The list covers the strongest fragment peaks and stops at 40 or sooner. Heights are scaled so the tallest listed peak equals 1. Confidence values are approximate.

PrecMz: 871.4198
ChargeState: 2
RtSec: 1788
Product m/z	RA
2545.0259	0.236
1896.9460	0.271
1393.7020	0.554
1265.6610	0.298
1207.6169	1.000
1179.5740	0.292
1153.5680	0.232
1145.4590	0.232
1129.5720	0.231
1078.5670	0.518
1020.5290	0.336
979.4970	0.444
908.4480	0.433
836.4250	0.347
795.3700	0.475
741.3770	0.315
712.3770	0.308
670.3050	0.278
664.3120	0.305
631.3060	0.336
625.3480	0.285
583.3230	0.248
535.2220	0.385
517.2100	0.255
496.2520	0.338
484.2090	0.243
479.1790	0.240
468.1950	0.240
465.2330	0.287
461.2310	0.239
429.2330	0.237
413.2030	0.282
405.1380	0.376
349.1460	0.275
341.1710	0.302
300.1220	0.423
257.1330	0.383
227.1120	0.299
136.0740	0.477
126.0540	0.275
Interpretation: KGFYPSDIAVEWESN (prob. 0.99)
Theoretical neutral mass: 1740.7995 Da
Share of listed intensity explained: 45%
Neutral mass: 1740.825 Da
Explained peaks: y3 +ESN = 349.1460, y4 +W = 535.2220, b4 = 496.2520, b7 +PSD = 795.3700, b8 +I = 908.4480, b9 +A = 979.4970, b10 +V = 1078.5670, b11 +E = 1207.6169, b12 +W = 1393.7020, y4-H2O = 517.2100, int PSD = 300.1220, int PSDI = 413.2030, int PSDIAV = 583.3230, Imm-Y = 136.0740

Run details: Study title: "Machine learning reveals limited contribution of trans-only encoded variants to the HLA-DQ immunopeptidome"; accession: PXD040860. The sample was prepared from Homo sapiens. Recorded for this sample: run type: fraction series; strain: IHW09023; material: HLA-homozygous B lymphoblastoid cells; medium: RPMI with 15% fetal bovine serum and sodium pyruvate; extract: HLA-DQ-bound peptides (SPVL3 antibody affinity eluate); fraction: RP-HPLC fraction 23. The peptides were not produced by a protease digestion step. Measured on TripleTOF 5600.